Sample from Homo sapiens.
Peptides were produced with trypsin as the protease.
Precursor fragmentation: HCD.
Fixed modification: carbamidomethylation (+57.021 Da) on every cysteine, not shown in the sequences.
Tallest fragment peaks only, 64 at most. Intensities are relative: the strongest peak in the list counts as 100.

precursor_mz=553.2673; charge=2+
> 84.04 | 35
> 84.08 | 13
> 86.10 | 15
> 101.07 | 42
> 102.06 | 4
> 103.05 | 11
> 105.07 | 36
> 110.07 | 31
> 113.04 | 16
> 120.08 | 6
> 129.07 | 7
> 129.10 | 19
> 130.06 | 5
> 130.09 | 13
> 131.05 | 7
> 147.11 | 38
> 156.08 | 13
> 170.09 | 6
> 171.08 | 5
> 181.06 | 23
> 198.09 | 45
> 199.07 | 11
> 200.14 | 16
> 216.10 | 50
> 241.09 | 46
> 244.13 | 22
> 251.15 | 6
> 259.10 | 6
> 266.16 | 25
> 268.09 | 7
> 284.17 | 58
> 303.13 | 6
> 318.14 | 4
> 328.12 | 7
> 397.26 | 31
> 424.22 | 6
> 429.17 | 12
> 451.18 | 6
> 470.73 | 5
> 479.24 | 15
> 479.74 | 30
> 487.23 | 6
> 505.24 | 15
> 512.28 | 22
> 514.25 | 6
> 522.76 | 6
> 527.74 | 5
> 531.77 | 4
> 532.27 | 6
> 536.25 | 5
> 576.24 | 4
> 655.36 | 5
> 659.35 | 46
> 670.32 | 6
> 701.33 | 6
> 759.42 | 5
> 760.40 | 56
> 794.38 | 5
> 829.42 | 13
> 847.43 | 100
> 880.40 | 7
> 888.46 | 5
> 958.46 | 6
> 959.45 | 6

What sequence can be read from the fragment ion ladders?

In neutral form, the 2+ precursor at m/z 553.2673 has a mass of 1104.520 Da.

y series, C-terminal residue first, counted from water plus a proton (19.018):
y1 147.11: +128.09 = K
y2 284.17: +137.06 = H
y3 397.26: +113.09 = L/I
y4 512.28: +115.02 = D
y5 659.35: +147.07 = F
y6 760.40: +101.05 = T
y7 847.43: +87.03 = S
Step from the last y ion to MH+: 258.10 = perhaps E + E

Reading from the N-terminal end, the b series starts at a proton (1.007):
b1 131.05: +130.04 = S with the terminal +43.01
b2 259.10: +128.05 = Q

The peptide [+43.0058]-SQSTFDIHK is the match, with a theoretical mass of 1104.520 Da. The steps do not tell L from I, so the letters chosen there are not shown by the ladders.

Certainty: 99%
Peak assignments:
- 84.04: imm(Q-NH3)
- 84.08: imm(K-NH3)
- 86.10: imm(L/I)
- 101.07: imm(Q)
- 103.05: a1
- 110.07: imm(H)
- 120.08: imm(F)
- 129.10: y1-H2O
- 130.09: y1-NH3
- 131.05: b1
- 147.11: y1
- 198.09: QS-H2O internal
- 216.10: QS internal
- 241.09: b2-H2O
- 251.15: IH internal
- 259.10: b2
- 266.16: y2-H2O
- 284.17: y2
- 318.14: a3
- 328.12: b3-H2O
- 397.26: y3
- 424.22: y7²⁺
- 429.17: b4-H2O
- 451.18: STFD internal
- 479.24: y8-H2O²⁺
- 479.74: y8-NH3²⁺
- 512.28: y4
- 576.24: b5-H2O
- 659.35: y5
- 760.40: y6
- 829.42: y7-H2O
- 847.43: y7
- 958.46: y8-NH3